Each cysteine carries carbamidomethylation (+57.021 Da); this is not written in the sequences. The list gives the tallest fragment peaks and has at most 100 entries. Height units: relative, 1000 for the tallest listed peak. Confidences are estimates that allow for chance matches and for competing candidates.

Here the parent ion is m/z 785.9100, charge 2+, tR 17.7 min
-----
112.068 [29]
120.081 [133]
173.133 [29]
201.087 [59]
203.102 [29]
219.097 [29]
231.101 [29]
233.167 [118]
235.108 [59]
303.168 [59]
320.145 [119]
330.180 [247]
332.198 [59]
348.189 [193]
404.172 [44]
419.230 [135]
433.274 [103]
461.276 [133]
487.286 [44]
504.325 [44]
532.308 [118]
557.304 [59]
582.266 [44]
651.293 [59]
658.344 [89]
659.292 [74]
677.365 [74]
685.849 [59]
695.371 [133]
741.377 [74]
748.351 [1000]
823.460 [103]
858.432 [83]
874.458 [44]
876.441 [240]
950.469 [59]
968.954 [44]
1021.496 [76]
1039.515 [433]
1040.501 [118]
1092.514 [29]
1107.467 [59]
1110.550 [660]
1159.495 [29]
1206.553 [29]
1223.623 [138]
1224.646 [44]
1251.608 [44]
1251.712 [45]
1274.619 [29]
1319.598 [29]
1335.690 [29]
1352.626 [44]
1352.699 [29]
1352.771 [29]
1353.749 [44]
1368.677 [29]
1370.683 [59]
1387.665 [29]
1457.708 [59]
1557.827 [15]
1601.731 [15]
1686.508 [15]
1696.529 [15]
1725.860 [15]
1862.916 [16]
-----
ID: ISFIAYKPPSFTEA (99%)
Mods: none; Chemical formula: C76H111N15O21; Backbone bonds with an ion: 11 of 13; Peptide ends: one end was not made by the enzyme
Fragment annotation: y2 at 219.097, y3 at 320.145, y6 at 651.293, y7 at 748.351, y8 at 876.441, y9 at 1039.515, y10 at 1110.550, y11 at 1223.623, y12 at 1370.683, y12++ at 685.849, y13 at 1457.708, b3 at 348.189, b4 at 461.276, b5 at 532.308, b6 at 695.371, b7 at 823.460, b12 at 1352.699, b13++ at 741.377, y2-H2O at 201.087, y8-H2O at 858.432, y9-H2O at 1021.496, y10-H2O at 1092.514, b3-H2O at 330.180, b6-H2O at 677.365, b12-NH3 at 1335.690, int SF at 235.108, imm. F at 120.081

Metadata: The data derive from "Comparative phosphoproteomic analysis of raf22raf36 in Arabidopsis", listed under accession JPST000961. Origin (species): Arabidopsis thaliana. Enzyme used for proteolysis: trypsin. The mass spectrometer was TripleTOF 5600.